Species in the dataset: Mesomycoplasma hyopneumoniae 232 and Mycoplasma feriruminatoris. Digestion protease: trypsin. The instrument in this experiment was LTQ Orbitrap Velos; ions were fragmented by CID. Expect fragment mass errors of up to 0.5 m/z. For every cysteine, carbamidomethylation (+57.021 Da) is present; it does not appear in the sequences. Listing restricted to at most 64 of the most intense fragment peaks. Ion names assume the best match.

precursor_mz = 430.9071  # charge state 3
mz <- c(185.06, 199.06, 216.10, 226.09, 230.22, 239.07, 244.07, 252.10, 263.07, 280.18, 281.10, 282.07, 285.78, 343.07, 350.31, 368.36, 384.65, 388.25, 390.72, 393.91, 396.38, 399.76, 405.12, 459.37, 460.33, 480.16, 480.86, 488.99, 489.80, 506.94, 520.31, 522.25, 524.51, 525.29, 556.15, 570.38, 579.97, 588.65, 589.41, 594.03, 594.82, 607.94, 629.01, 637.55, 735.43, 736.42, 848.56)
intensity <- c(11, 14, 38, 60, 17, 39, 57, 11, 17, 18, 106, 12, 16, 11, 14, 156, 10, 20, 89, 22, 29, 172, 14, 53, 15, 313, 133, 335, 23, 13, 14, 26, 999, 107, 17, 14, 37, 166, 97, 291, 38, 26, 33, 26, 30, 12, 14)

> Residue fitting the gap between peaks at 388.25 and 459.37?
The gap is 71.12, which matches alanine (A), residue mass 71.04.

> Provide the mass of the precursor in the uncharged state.
Applying (m/z − 1.00728) × 3 yields 1289.699 Da.

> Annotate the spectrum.
y3 +LKK (388.25) | y4 +A (459.37) | y6 +FE (735.43) | y6^2+ (368.36) | y8^2+ +QI (488.99) | y9^2+ +A (524.51) | b2 +NE (244.07) | y10-H2O^2+ (579.97) | b2-H2O (226.09) | a2 (216.10) | y8-H2O^2+ or y8-NH3^2+ (480.16) | y10^2+ or y5 (588.65) | y4 13C (460.33) | y6 13C (736.42)

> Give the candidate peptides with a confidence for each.
NEAQIFEALKK (0.99)

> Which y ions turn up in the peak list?
y3, y4, y6, y8 and y9.

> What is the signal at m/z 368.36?
The peak at m/z 368.36 is the ion y6^2+, which here means the last 6 residues (FEALKK), charge 2+.